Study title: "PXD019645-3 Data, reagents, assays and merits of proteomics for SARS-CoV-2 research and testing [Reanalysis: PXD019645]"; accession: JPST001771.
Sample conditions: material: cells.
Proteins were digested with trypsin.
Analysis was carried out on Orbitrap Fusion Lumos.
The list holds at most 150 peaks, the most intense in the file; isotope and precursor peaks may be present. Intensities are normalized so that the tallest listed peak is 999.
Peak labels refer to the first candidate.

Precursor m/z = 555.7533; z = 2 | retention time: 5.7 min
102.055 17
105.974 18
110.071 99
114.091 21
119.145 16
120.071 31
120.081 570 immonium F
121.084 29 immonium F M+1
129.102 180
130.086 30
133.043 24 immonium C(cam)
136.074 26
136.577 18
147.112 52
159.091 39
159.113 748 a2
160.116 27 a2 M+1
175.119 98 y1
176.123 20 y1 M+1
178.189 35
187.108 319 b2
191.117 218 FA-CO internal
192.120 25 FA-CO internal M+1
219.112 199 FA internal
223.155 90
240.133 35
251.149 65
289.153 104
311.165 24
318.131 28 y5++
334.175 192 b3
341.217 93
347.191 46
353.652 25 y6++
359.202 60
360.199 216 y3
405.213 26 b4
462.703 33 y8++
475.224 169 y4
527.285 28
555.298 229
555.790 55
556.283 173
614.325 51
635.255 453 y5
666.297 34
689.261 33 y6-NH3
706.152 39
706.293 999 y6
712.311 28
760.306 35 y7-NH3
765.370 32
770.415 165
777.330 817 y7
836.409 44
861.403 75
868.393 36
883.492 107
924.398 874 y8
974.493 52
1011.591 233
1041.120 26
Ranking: {"SVFAAC[Carbamidomethyl]DANR": 0.99}
Elemental formula: C45H71N15O16S; Monoisotopic mass: 1109.4924 Da; Mass error: -0.3 ppm; Bond coverage: 7 of 9; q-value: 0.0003; Residues whose order the peaks leave open: S1-V2, A8-N9